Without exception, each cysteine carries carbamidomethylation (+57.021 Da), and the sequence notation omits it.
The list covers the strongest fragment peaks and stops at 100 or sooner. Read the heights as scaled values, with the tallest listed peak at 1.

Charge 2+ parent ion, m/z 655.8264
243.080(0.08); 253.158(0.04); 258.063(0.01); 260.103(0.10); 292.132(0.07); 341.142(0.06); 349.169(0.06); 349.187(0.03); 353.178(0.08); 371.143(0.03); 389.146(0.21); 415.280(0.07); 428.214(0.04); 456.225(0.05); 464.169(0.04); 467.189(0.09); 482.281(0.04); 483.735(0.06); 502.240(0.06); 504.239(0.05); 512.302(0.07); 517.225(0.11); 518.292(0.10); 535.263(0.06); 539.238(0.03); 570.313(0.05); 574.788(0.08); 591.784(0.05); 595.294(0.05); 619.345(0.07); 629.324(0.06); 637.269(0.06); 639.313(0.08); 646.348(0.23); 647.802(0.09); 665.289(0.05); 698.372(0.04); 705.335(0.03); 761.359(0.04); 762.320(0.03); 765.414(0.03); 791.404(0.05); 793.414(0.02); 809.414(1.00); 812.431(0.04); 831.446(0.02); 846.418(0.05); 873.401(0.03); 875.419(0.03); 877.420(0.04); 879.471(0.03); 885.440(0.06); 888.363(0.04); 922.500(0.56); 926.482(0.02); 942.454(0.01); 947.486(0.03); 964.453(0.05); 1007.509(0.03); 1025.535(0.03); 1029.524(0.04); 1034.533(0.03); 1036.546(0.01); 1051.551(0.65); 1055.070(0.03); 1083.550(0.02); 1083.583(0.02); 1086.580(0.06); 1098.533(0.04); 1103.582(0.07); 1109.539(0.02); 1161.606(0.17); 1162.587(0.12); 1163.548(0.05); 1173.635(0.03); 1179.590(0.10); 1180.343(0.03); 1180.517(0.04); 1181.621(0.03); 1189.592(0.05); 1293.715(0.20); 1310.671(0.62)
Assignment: MQEIYQELTR (prob. 0.99)
Modified residues: none
Mass error: +3.5 ppm
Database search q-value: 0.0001
Protein's organism: Homo sapiens
Assignments: {"243.080": "b2-NH3", "260.103": "b2", "371.143": "b3-H2O", "389.146": "b3", "502.240": "b4", "518.292": "y4", "629.324": "y5-NH3", "646.348": "y5", "665.289": "b5", "791.404": "y6-H2O", "809.414": "y6", "922.500": "y7", "1034.533": "y8-NH3", "1051.551": "y8", "1161.606": "y9-H2O", "1162.587": "y9-NH3", "1179.590": "y9"}

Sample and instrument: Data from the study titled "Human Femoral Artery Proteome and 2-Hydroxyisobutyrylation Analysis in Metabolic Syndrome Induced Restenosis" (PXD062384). This sample is of Homo sapiens origin. Proteins were subjected to digestion with trypsin. The spectra were recorded on timsTOF Pro. Charge deconvolution was applied to those fragments whose charge was readable.